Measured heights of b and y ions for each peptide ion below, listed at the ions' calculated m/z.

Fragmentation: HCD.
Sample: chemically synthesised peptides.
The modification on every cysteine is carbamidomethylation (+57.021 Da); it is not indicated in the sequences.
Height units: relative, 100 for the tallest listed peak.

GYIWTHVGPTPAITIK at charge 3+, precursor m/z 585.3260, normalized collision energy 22
710.901: 100 y13++
767.443: 65 y14++
221.092: 31 b2
617.861: 24 y12++
642.419: 18 y6
334.176: 15 b3
897.540: 10 y9
321.713: 10 y6++
840.519: 6 y8
420.763: 5 y8++
556.780: 4 b10++
147.113: 3 y1
520.255: 3 b4
1112.552: 3 b10
914.452: 3 b8
996.609: 2 y10
857.430: 2 b7
361.245: 2 y3
457.730: 2 b8++
474.329: 1 y4
621.303: 1 b5
545.366: 1 y5
498.808: 1 y10++
260.197: 1 y2
449.274: 1 y9++

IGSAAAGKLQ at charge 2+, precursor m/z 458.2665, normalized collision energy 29
171.113: 100 b2
587.351: 73 y6
516.314: 71 y5
802.442: 64 y9
445.277: 55 y4
258.145: 49 b3
745.420: 26 y8
656.373: 23 b8
658.388: 20 y7
329.182: 13 b4
147.076: 12 y1
769.457: 12 b9
388.255: 12 y3
400.219: 10 b5
294.179: 10 y6++
260.160: 9 y2
373.214: 5 y8++
329.698: 4 y7++
471.256: 4 b6
528.278: 3 b7
385.232: 2 b9++
328.690: 1 b8++
401.725: 1 y9++
258.661: 1 y5++

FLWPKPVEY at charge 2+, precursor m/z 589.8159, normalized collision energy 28
732.393: 100 y6
918.472: 62 y7
261.160: 31 b2
507.245: 27 y4
459.740: 24 y7++
182.081: 23 y1
997.551: 13 b8
635.340: 11 y5
447.239: 10 b3
868.508: 6 b7
311.124: 3 y2
1031.556: 3 y8
366.700: 2 y6++
544.292: 1 b4
499.279: 1 b8++

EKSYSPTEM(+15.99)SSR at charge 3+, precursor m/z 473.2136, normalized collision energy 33
496.218: 100 y4
625.261: 90 y5
349.183: 90 y3
412.184: 45 y7++
726.309: 39 y6
175.119: 38 y1
595.272: 26 b5
262.151: 23 y2
345.177: 18 b3
258.145: 15 b2
823.361: 11 y7
455.700: 10 y8++
508.240: 8 b4
346.666: 5 b6++

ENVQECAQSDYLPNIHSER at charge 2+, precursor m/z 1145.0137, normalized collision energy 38
852.432: 100 y7
528.253: 35 y4
1128.580: 32 y9
244.093: 28 b2
1330.639: 25 y11
965.516: 23 y8
391.194: 17 y3
343.161: 13 b3
175.119: 12 y1
1529.734: 10 y13
1243.607: 9 y10
641.337: 9 y5
1458.697: 9 y12
600.262: 3 b5

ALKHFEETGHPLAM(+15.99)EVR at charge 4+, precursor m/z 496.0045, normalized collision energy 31
416.223: 100 y7++
575.786: 70 b10++
621.302: 65 y5
274.187: 35 y2
831.439: 33 y7
628.309: 31 y11++
599.630: 26 y15+++
637.324: 26 y16+++
556.931: 25 y14+++
185.128: 17 b2
175.119: 17 y1
734.387: 17 y6
550.265: 16 y4
766.364: 15 y13++
563.787: 13 y10++
477.917: 12 b13+++
454.238: 11 b12+++
403.230: 10 y3
692.830: 9 y12++
363.700: 8 b6++
513.263: 7 y9++
624.312: 7 b11++
834.894: 7 y14++
450.282: 7 b4
511.245: 6 y13+++
299.179: 5 b5++

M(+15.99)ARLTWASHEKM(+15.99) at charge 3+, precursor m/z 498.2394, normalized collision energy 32
166.053: 100 y1
589.313: 61 b5
647.282: 36 y5
560.250: 28 y4
718.319: 25 y6
775.392: 24 b6
294.148: 22 y2
324.145: 20 y5++
280.628: 18 y4++
423.191: 17 y3
673.338: 15 y11++
846.429: 13 b7
600.285: 13 b10++
664.332: 11 b11++
388.200: 10 b6++
359.663: 9 y6++
933.461: 9 b8
488.265: 6 b4
295.160: 5 b5++
559.769: 5 y9++
219.080: 3 b2

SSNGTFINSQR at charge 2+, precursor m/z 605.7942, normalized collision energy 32
764.405: 100 y6
504.252: 80 y4
617.337: 76 y5
922.474: 49 y8
865.453: 30 y7
390.210: 21 y3
175.071: 17 b2
1036.517: 15 y9
175.119: 13 y1
346.136: 8 b4
303.178: 6 y2
447.183: 4 b5
289.114: 3 b3
382.706: 2 y6++
594.252: 2 b6
518.762: 1 y9++
433.230: 1 y7++

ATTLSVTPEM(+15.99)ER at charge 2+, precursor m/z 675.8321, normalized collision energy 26
778.340: 100 y6
964.440: 93 y8
677.292: 81 y5
877.408: 47 y7
1077.525: 16 y9
274.140: 9 b3
387.224: 8 b4
474.256: 8 b5
674.372: 7 b7
173.092: 5 b2
1178.572: 4 y10
539.266: 3 y9++
573.324: 2 b6
175.119: 2 y1
389.674: 2 y6++
451.197: 1 y3
589.790: 1 y10++
482.724: 1 y8++

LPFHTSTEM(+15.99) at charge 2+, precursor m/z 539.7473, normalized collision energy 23
166.053: 100 y1
913.441: 76 b8
483.205: 50 y8++
965.403: 21 y8
868.351: 12 y7
784.399: 12 b7
295.096: 11 y2
457.224: 10 b8++
596.319: 9 b5
495.271: 8 b4
683.351: 6 b6
584.223: 6 y5
211.144: 5 b2
396.144: 5 y3
721.282: 2 y6
358.213: 1 b3

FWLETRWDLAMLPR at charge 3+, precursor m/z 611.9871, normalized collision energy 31
750.903: 100 y12++
694.361: 23 y11++
843.943: 18 y13++
629.840: 16 y10++
334.155: 16 b2
587.333: 5 y5
700.417: 4 y6
516.296: 4 y4
272.172: 3 y2
385.256: 2 y3
175.119: 2 y1
1001.524: 1 y8
1134.537: 1 b8
815.444: 1 y7
579.316: 1 y9++
567.772: 1 b8++